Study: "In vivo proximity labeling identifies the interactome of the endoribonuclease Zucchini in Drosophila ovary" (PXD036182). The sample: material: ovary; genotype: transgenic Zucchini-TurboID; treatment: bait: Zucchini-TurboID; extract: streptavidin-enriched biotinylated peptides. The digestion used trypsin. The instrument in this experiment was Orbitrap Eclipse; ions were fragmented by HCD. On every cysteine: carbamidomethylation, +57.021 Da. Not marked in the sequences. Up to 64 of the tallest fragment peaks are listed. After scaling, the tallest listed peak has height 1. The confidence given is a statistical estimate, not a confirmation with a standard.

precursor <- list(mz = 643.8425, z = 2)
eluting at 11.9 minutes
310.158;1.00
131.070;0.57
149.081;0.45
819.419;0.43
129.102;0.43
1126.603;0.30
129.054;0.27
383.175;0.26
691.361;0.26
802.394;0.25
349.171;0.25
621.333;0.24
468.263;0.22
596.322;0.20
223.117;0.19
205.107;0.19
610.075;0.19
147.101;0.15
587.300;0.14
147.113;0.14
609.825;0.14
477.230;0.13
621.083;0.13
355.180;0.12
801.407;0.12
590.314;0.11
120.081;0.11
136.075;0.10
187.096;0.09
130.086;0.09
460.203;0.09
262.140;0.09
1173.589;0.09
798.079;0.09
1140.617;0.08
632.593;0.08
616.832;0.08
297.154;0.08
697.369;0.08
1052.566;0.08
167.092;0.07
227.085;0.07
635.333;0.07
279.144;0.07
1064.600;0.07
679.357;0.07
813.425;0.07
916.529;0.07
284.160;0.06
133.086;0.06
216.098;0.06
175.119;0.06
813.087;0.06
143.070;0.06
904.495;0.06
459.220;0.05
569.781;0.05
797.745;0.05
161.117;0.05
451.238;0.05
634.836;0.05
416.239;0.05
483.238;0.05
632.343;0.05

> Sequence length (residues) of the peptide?
It contains 9 residues.

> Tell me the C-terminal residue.
Lysine, written K.

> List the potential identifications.
LK[Biotin]QTLQSDK
Conf.: 90%

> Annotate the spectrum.
y(1)-H2O+: 129.102
y(1)-NH3+: 130.086
y(1)+: 147.113
y(2)+: 262.140
y(3)+: 349.171
b(2)-NH3+: 451.238
y(4)-H2O+: 459.220
y(4)-NH3+: 460.203
b(2)+: 468.263
y(4)+: 477.230
y(8)++: 587.300
y(5)+: 590.314
b(3)+: 596.322
precursor-H2O++: 634.836
precursor-NH3++: 635.333
b(4)-H2O+: 679.357
y(6)+: 691.361
b(4)+: 697.369
y(7)-H2O+: 801.407
y(7)-NH3+: 802.394
y(7)+: 819.419
y(8)+: 1173.589

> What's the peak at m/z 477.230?
m/z 477.230 corresponds to y(4)+, i.e. the last 4 residues (QSDK), charge 1+.

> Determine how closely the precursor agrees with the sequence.
Against the calculated m/z of 643.8423, the error is +0.3 ppm.

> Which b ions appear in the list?
b2, b3 and b4.